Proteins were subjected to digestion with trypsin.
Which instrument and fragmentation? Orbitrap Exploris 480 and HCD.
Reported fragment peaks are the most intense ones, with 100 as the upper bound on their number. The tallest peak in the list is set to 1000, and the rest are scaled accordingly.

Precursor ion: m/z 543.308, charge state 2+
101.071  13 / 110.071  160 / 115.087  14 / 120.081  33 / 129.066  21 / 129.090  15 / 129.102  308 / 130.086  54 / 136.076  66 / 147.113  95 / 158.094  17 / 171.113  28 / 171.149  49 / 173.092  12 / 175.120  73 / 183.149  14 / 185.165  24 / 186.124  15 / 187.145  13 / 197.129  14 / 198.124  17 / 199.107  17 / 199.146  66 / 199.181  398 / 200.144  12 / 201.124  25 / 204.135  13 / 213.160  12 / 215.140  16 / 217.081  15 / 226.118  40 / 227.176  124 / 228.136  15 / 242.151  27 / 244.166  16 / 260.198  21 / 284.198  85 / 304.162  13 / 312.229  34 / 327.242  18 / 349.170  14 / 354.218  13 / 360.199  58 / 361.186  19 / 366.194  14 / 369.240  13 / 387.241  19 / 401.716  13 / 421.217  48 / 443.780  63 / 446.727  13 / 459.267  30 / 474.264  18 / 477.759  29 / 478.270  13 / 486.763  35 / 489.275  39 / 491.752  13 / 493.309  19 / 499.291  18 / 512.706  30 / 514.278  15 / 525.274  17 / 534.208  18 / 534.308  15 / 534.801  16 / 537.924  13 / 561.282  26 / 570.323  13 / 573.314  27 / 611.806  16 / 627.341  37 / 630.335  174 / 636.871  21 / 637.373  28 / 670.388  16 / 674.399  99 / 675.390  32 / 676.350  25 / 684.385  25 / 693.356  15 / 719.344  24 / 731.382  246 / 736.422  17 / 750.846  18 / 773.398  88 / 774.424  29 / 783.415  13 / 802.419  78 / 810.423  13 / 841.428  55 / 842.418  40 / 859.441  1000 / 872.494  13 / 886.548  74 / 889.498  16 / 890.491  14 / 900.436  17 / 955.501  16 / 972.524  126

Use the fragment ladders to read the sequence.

Precursor neutral mass is 1084.601 Da (m/z 543.308, charge state 2+).

Series: y; read from: C-terminus; start: water plus a proton (19.018):
y1 175.120: +156.102 = R
y3 360.199: +185.079 = a gap that could be A + N, or G + Q
y4 459.267: +99.068 = V
y5 573.314: +114.047 = N
y6 630.335: +57.021 = G
y7 731.382: +101.047 = T
y8 802.419: +71.037 = A
y9 859.441: +57.022 = G
y10 972.524: +113.083 = L/I
From the end of the y ladder to the whole peptide (MH+): 113.08 = L/I

The b-ion series, read from the N-terminus, with a start of 1.007 (one proton):
b2 227.176: +226.169 = a gap consistent with L/I + L/I
b3 284.198: +57.022 = G
b 627.341: +343.143 = unidentified residues

Reading, N- to C-terminus: LLGATGNV(185.079 Da)R (unresolved stretches are given as masses). I and L are not distinguished.

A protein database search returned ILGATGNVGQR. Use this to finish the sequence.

The gap of 185.079 is GQ, calculated 185.080.
Total: 1084.599 Da calculated, 1084.601 Da from the precursor.

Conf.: near certain
Interpreted peaks:
  101.07 immonium Q
  129.07 internal GA
  158.09 y1-NH3+
  171.11 internal LG
  173.09 internal AT
  175.12 y1+
  199.18 a2+
  227.18 b2+
  242.15 internal LGA
  284.20 b3+
  360.20 y3+
  366.19 y7++
  401.72 y8++
  421.22 y9-H2O++
  459.27 y4+
  477.76 y10-H2O++
  486.76 y10++
  534.31 prec-H2O++
  534.80 prec-NH3++
  573.31 y5+
  627.34 b7+
  630.34 y6+
  731.38 y7+
  802.42 y8+
  841.43 y9-H2O+
  842.42 y9-NH3+
  859.44 y9+
  955.50 y10-NH3+
  972.52 y10+